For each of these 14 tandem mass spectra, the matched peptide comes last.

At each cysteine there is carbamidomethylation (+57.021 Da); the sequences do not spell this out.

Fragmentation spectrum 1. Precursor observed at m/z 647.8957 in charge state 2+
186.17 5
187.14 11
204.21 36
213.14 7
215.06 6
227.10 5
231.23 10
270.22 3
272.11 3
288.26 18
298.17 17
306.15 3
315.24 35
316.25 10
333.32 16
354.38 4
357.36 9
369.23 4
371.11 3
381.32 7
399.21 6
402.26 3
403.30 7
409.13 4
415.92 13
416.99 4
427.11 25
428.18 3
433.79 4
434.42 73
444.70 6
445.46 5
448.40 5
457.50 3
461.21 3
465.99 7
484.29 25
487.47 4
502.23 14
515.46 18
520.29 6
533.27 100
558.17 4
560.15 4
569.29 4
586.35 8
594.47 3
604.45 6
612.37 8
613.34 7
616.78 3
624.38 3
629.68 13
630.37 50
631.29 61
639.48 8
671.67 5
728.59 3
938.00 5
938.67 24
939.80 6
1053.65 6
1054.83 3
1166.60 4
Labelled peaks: 487.47 = y5 | 938.67 = y10 | 1053.65 = y11 | 1166.60 = y12 | 357.36 = b3 | 624.38 = b6 | 215.06 = y2-NH3 | 272.11 = y3-NH3 | 371.11 = y4-NH3 | 939.80 = y10 13C | 1054.83 = y11 13C
Candidates, best first: {"KLDPLGLAVVGGR": "90%"}
Cleavages seen: 5 of 12 | Measured neutral mass: 1293.777 Da

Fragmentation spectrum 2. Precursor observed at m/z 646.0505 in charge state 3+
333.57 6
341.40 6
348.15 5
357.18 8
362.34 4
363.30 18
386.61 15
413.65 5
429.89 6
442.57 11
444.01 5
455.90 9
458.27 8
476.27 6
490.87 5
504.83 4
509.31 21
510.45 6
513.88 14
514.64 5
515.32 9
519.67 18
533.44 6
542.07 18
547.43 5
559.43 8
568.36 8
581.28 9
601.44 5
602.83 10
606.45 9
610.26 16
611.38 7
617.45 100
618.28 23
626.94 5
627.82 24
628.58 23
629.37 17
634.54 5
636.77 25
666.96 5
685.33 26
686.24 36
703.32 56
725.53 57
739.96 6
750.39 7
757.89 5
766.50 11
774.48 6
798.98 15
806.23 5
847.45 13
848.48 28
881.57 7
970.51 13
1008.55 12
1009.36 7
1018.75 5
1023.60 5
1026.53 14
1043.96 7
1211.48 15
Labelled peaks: 458.27 = y4 | 725.53 = y7 | 363.30 = y7^2+ | 455.90 = y9^2+ | 1023.60 = y10 | 617.45 = y12^2+ | 666.96 = y13^2+ | 774.48 = y15^2+ | 848.48 = y16^2+ | 703.32 = b7 | 1026.53 = b10 | 513.88 = b10^2+ | 542.07 = b11^2+ | 1211.48 = b12 | 606.45 = b12^2+ | 739.96 = b15^2+ | 881.57 = b18^2+ | 610.26 = y6-H2O | 685.33 = b7-H2O | 686.24 = b7-NH3 | 1008.55 = b10-H2O | 504.83 = b10-H2O^2+ | 533.44 = b11-H2O^2+ | 766.50 = b16-H2O^2+ | 1009.36 = b10-H2O 13C
Candidates, best first: {"AGLFNTVPIIGQPVAAVLR": "99%"}
Cleavages seen: 10 of 18 | Measured neutral mass: 1935.130 Da

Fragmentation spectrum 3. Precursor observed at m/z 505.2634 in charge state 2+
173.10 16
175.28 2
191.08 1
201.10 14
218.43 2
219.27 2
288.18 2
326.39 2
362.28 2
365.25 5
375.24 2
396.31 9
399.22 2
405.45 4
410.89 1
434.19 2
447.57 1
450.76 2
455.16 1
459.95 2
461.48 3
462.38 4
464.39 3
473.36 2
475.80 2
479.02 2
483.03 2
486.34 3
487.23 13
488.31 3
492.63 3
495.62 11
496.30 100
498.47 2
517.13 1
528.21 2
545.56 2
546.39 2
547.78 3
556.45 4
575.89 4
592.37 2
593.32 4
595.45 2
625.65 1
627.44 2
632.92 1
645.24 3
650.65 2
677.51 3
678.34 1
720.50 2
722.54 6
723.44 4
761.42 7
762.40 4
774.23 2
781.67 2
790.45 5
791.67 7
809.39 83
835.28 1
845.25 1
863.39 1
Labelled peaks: 365.25 = y3 | 464.39 = y4 | 593.32 = y5 | 809.39 = y7 | 201.10 = b2 | 288.18 = b3 | 645.24 = b6 | 396.31 = y7-H2O^2+ | 399.22 = b4-H2O | 173.10 = a2 | 496.30 = p-H2O^2+
Candidates, best first: {"SLSEEVFAK": "99%"}
Cleavages seen: 5 of 8 | Measured neutral mass: 1008.512 Da

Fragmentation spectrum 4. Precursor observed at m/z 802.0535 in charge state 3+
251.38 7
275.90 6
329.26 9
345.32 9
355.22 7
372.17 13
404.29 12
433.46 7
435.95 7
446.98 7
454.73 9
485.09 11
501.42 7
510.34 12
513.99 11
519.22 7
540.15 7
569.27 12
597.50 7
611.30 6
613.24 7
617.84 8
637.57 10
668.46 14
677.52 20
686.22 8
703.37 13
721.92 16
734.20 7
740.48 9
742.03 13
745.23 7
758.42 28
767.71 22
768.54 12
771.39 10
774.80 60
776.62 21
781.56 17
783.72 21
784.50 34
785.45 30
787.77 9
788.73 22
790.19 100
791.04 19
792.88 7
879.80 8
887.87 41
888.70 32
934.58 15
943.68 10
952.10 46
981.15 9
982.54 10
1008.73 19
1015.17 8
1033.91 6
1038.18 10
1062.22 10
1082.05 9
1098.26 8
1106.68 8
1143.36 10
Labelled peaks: 597.50 = y5 | 404.29 = y7^2+ | 454.73 = y8^2+ | 519.22 = y9^2+ | 677.52 = y12^2+ | 742.03 = y13^2+ | 887.87 = y15^2+ | 952.10 = y16^2+ | 1008.73 = y17^2+ | 1082.05 = y18^2+ | 721.92 = y18^3+ | 611.30 = y11-H2O^2+ | 668.46 = y12-H2O^2+ | 372.17 = b3-NH3 | 613.24 = b5-NH3 | 617.84 = b10-H2O^2+ | 790.19 = b13-H2O^2+ | 1106.68 = b19-H2O^2+
Candidates, best first: {"QLM(+15.99)LQYEENSDETPLHTLAR": "99%"}
Cleavages seen: 10 of 19 | Measured neutral mass: 2403.139 Da

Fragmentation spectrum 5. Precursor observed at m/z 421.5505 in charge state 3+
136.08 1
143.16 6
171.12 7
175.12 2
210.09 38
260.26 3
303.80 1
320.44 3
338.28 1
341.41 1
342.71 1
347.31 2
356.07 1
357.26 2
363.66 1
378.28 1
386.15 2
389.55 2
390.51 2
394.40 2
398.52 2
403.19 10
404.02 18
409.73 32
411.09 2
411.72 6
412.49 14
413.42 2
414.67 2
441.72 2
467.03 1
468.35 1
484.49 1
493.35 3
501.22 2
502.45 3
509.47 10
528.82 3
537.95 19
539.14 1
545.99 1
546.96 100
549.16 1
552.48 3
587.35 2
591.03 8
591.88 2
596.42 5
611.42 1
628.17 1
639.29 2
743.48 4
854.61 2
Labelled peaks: 260.26 = y2 | 552.48 = y4 | 320.44 = y5^2+ | 546.96 = y10^2+ | 596.42 = y11^2+ | 171.12 = b2 | 502.45 = b10^2+ | 537.95 = y10-H2O^2+ | 347.31 = b8-H2O^2+ | 493.35 = b10-H2O^2+ | 143.16 = a2
Candidates, best first: {"AVTHAGSSYELK": "99%"}
Cleavages seen: 5 of 11 | Measured neutral mass: 1261.630 Da

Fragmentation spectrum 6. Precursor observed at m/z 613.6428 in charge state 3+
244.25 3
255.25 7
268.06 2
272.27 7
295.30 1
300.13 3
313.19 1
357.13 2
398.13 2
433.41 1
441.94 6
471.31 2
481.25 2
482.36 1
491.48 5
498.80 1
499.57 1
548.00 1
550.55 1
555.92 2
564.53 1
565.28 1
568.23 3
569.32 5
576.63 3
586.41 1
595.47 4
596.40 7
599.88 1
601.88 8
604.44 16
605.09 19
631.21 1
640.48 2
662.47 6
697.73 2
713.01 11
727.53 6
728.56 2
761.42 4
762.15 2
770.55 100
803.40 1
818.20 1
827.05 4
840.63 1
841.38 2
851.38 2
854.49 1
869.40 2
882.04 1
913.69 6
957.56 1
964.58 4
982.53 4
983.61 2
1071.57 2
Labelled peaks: 491.48 = y10^2+ | 576.63 = y12^2+ | 605.09 = y13^2+ | 662.47 = y14^2+ | 713.01 = y15^2+ | 770.55 = y16^2+ | 827.05 = y17^2+ | 300.13 = b2 | 1071.57 = b10 | 640.48 = b12^2+ | 357.13 = y3-H2O | 471.31 = y5-H2O | 761.42 = y16-H2O^2+ | 272.27 = a2
Candidates, best first: {"WIDTDGGLVNAHAGGVTR": "99%"}
Cleavages seen: 9 of 17 | Measured neutral mass: 1837.907 Da

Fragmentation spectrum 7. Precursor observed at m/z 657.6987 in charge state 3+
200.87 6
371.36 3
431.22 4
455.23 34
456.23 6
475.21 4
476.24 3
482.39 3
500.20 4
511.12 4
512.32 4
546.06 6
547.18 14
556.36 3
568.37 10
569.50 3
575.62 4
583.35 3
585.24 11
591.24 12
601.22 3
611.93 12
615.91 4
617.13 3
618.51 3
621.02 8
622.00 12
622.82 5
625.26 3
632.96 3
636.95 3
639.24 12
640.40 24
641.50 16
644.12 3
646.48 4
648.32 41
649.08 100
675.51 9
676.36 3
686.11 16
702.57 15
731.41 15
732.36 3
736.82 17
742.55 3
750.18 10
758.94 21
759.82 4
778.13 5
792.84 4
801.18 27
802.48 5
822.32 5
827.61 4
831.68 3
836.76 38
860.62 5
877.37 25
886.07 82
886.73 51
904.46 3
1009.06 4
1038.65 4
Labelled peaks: 455.23 = y5 | 568.37 = y6 | 731.41 = y7 | 860.62 = y8 | 622.00 = y12^2+ | 686.11 = y13^2+ | 736.82 = y14^2+ | 801.18 = y15^2+ | 836.76 = y16^2+ | 886.07 = y17^2+ | 591.24 = y17^3+ | 371.36 = b4 | 500.20 = b5 | 601.22 = b6 | 556.36 = b11^2+ | 621.02 = b12^2+ | 702.57 = b13^2+ | 758.94 = b14^2+ | 583.35 = b6-H2O | 611.93 = b12-H2O^2+ | 750.18 = b14-H2O^2+ | 877.37 = y17-H2O^2+ or y17-NH3^2+ | 456.23 = y5 13C | 569.50 = y6 13C | 732.36 = y7 13C
Candidates, best first: {"TVVAETKPALTEYLGPGPK": "99%"}
Cleavages seen: 10 of 18 | Measured neutral mass: 1970.074 Da

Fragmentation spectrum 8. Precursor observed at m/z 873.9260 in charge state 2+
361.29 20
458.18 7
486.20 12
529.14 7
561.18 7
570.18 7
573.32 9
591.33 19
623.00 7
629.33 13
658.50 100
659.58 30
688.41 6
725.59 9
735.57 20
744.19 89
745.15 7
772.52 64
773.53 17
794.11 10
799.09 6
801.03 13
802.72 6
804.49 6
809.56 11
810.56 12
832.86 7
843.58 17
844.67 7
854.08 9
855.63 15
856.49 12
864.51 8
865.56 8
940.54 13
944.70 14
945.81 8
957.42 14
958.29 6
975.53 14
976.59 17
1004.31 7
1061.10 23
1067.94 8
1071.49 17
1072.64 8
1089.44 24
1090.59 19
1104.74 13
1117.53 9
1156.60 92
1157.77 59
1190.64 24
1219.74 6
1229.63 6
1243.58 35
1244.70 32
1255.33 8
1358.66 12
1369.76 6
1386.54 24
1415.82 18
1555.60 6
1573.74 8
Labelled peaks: 361.29 = y2 | 561.18 = y4 | 658.50 = y5 | 772.52 = y6 | 843.58 = y7 | 944.70 = y8 | 1156.60 = y10 | 1243.58 = y11 | 1358.66 = y12 | 1415.82 = y13 | 744.19 = y14^2+ | 591.33 = b6 | 688.41 = b7 | 975.53 = b10 | 1089.44 = b11 | 1386.54 = b14 | 486.20 = b5-H2O | 573.32 = b6-H2O | 957.42 = b10-H2O | 1071.49 = b11-H2O | 1369.76 = b14-NH3 | 1555.60 = b15-NH3 | 659.58 = y5 13C | 773.53 = y6 13C | 844.67 = y7 13C | 945.81 = y8 13C | 958.29 = b10-H2O 13C | 1090.59 = b11 13C | 1157.77 = y10 13C | 1244.70 = y11 13C
Candidates, best first: {"FLAGDSPDTANPSLWR": "99%"}
Cleavages seen: 12 of 15 | Measured neutral mass: 1745.837 Da

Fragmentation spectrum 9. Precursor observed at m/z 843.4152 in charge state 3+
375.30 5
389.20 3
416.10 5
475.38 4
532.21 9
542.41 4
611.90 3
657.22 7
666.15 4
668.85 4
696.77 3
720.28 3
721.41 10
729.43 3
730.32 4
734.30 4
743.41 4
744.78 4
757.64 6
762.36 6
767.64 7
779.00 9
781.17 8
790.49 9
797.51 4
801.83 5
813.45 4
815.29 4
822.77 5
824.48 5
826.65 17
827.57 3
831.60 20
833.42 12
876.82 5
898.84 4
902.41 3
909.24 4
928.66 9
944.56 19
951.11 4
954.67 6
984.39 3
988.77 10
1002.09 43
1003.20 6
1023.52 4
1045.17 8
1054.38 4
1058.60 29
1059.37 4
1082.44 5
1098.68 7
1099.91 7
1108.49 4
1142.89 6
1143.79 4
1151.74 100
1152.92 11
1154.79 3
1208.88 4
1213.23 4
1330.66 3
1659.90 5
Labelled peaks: 762.36 = y8 | 1330.66 = y14 | 730.32 = y15^2+ | 944.56 = y20^2+ | 1002.09 = y21^2+ | 1058.60 = y22^2+ | 1151.74 = y24^2+ | 696.77 = b14^2+ | 833.42 = b17^2+ | 1082.44 = b23^2+ | 721.41 = y15-H2O^2+ | 988.77 = b21-H2O^2+ | 1045.17 = b22-H2O^2+
Candidates, best first: {"ILGELDAEGNGEGHDASTGGLIGAFK": "99%"}
Cleavages seen: 10 of 25 | Measured neutral mass: 2527.224 Da

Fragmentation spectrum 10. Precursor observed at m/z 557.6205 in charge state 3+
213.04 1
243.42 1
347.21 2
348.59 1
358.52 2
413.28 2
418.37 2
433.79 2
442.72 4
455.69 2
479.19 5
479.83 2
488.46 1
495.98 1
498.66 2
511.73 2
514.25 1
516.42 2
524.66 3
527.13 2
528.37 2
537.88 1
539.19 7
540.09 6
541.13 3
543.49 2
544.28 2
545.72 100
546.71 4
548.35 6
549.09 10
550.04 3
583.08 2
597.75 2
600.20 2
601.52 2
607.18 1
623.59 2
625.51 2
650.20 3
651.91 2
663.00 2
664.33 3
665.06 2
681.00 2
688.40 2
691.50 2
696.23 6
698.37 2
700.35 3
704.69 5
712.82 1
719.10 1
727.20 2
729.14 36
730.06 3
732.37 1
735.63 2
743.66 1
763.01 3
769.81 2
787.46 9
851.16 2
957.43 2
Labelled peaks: 347.21 = y3 | 549.09 = y5 | 696.23 = y6 | 442.72 = y8^2+ | 787.46 = b8 | 663.00 = b13^2+ | 763.01 = b15^2+ | 957.43 = b10-H2O | 479.19 = b10-H2O^2+ | 550.04 = y5 13C
Candidates, best first: {"IPGTFTAVSTFMAAEK": "90%"}
Cleavages seen: 5 of 15 | Measured neutral mass: 1669.840 Da

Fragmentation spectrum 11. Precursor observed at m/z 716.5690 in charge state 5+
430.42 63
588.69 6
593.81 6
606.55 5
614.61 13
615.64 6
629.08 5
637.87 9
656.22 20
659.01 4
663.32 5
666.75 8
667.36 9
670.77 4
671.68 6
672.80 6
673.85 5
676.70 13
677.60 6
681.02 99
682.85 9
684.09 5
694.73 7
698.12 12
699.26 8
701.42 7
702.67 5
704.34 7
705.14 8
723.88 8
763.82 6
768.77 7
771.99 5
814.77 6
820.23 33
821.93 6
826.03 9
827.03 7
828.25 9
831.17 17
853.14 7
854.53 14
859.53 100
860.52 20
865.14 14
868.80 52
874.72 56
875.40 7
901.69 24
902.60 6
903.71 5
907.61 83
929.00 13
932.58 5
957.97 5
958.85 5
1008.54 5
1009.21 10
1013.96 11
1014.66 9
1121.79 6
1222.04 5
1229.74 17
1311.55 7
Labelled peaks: 859.53 = y7 | 430.42 = y7^2+ | 698.12 = y12^2+ | 637.87 = b11^2+ | 831.17 = b14^2+ | 929.00 = b16^2+ | 1013.96 = b18^2+ | 676.70 = b18^3+ | 1229.74 = b23^2+ | 820.23 = b23^3+ | 874.72 = b24^3+ | 907.61 = b25^3+ | 860.52 = y7 13C
Candidates, best first: {"LFLDHFESEGVETRPVGLTGGTDYVPFQQVIK": "90%"}
Cleavages seen: 8 of 31 | Measured neutral mass: 3577.809 Da

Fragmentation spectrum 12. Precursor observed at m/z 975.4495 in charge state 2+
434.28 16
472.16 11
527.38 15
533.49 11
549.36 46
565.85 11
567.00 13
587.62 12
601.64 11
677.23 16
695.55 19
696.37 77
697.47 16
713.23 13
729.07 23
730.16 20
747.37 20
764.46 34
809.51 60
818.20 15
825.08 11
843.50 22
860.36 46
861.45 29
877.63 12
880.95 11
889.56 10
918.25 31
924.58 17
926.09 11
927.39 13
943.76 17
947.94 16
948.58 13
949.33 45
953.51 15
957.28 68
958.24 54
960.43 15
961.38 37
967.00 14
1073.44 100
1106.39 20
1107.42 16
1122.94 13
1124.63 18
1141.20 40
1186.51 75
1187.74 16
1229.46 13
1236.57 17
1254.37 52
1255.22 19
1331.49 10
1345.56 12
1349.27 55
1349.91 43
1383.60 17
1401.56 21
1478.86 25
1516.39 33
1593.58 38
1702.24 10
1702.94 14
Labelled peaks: 434.28 = y3 | 549.36 = y4 | 696.37 = y5 | 809.51 = y6 | 1073.44 = y8 | 1186.51 = y9 | 1349.27 = y10 | 1478.86 = y11 | 1593.58 = y12 | 918.25 = y14^2+ | 472.16 = b4 | 764.46 = b6 | 1141.20 = b9 | 1254.37 = b10 | 1401.56 = b11 | 1516.39 = b12 | 747.37 = b6-NH3 | 960.43 = b8-H2O | 1236.57 = b10-H2O | 1383.60 = b11-H2O | 697.47 = y5 13C | 1255.22 = b10 13C
Candidates, best first: {"NNQDEYLTYIFDWTK": "99%"}
Cleavages seen: 10 of 14 | Measured neutral mass: 1948.884 Da

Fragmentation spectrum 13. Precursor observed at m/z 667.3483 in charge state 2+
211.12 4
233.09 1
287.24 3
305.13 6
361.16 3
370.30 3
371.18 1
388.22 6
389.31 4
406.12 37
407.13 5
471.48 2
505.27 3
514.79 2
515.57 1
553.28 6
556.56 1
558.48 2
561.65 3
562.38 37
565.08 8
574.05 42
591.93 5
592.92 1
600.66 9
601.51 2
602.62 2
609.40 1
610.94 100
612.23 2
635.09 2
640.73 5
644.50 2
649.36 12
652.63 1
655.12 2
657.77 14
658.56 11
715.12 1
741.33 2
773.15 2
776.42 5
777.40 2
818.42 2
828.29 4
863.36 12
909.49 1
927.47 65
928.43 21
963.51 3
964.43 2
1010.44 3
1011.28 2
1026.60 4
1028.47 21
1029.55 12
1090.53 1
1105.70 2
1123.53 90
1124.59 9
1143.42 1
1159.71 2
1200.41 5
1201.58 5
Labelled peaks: 361.16 = y2 | 776.42 = y6 | 863.36 = y7 | 1026.60 = y8 | 1123.53 = y9 | 562.38 = y9^2+ | 610.94 = y10^2+ | 211.12 = b2 | 471.48 = b4 | 777.40 = y6 13C | 1124.59 = y9 13C
Candidates, best first: {"LPPYSTNSIWR": "99%"}
Cleavages seen: 6 of 10 | Measured neutral mass: 1332.682 Da

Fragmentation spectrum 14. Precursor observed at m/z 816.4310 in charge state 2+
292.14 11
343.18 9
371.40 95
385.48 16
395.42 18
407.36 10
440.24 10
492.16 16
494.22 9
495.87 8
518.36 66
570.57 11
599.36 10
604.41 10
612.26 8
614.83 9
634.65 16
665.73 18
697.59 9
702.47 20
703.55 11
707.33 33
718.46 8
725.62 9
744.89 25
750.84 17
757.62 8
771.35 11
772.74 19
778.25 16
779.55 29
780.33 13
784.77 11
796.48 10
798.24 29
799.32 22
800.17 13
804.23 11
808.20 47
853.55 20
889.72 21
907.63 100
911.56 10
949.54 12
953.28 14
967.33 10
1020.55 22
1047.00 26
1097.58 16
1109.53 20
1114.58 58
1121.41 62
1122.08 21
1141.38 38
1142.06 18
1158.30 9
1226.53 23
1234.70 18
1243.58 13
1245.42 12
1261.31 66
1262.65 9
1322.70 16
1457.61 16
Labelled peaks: 371.40 = y3 | 518.36 = y4 | 779.55 = y6 | 907.63 = y7 | 1020.55 = y8 | 1121.41 = y9 | 1234.70 = y10 | 612.26 = b6 | 725.62 = b7 | 853.55 = b8 | 1114.58 = b10 | 494.22 = b5-NH3 | 707.33 = b7-H2O | 949.54 = b9-H2O | 1097.58 = b10-NH3 | 1243.58 = b11-H2O
Candidates, best first: {"NPDAITIQNFFPVR": "99%"}
Cleavages seen: 7 of 13 | Measured neutral mass: 1630.847 Da

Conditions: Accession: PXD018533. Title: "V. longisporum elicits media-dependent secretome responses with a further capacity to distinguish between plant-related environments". This one is from Verticillium longisporum. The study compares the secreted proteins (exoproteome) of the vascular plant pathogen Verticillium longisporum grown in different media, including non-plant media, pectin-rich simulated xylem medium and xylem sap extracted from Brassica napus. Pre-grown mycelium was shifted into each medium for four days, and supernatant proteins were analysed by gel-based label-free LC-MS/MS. Sample details: strain: Vl43; material: culture supernatant (exoproteome); medium: simulated xylem medium; time: 4 days in test medium after 4 days pre-culture. Protease for the digest: trypsin. Fragmentation: CID; instrument: LTQ Orbitrap Velos. Fragments were measured at unit resolution, so match them within 0.5 m/z.